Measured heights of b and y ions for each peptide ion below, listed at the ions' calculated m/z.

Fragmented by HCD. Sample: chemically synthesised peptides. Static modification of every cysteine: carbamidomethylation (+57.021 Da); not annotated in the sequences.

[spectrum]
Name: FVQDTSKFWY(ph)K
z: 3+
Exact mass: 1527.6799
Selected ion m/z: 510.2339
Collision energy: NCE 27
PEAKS
147.113 / 110 [y1]
247.144 / 470 [b2]
362.149 / 30 [y4++]
375.203 / 50 [b3]
390.142 / 250 [y2]
426.196 / 80 [y5++]
469.712 / 90 [y6++]
490.230 / 30 [b4]
520.236 / 260 [y7++]
576.222 / 250 [y3]
577.750 / 579 [y8++]
641.779 / 909 [y9++]
691.313 / 999 [y10++]
723.290 / 340 [y4]
806.404 / 30 [b7]
851.385 / 90 [y5]
938.417 / 90 [y6]
1039.465 / 90 [y7]
1154.492 / 100 [y8]

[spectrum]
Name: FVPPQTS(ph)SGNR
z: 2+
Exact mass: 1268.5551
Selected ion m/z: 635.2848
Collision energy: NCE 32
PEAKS
175.119 / 40 [y1]
247.144 / 50 [b2]
346.183 / 20 [y3]
433.215 / 50 [y4]
463.690 / 100 [y8++]
512.216 / 999 [y9++]
701.261 / 10 [y6]
926.373 / 70 [y8]
1023.426 / 80 [y9]

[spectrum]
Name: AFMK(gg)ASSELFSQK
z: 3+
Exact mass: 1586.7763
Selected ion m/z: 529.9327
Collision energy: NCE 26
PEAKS
147.113 / 110 [y1]
219.113 / 270 [b2]
255.140 / 40 [y4++]
275.171 / 40 [y2]
311.682 / 60 [y5++]
350.153 / 30 [b3]
362.203 / 210 [y3]
509.272 / 430 [y4]
592.291 / 40 [b4]
619.822 / 350 [y10++]
622.356 / 270 [y5]
663.328 / 50 [b5]
685.343 / 999 [y11++]
750.360 / 50 [b6]
751.398 / 130 [y6]
758.877 / 100 [y12++]
838.430 / 150 [y7]
925.463 / 120 [y8]
966.435 / 120 [b8]
996.500 / 180 [y9]

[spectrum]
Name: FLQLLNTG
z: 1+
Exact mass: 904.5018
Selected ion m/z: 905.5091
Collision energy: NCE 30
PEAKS
261.160 / 200 [b2]
291.130 / 30 [y3]
389.218 / 999 [b3]
502.302 / 480 [b4]
517.298 / 20 [y5]
615.386 / 100 [b5]
729.429 / 30 [b6]
830.477 / 30 [b7]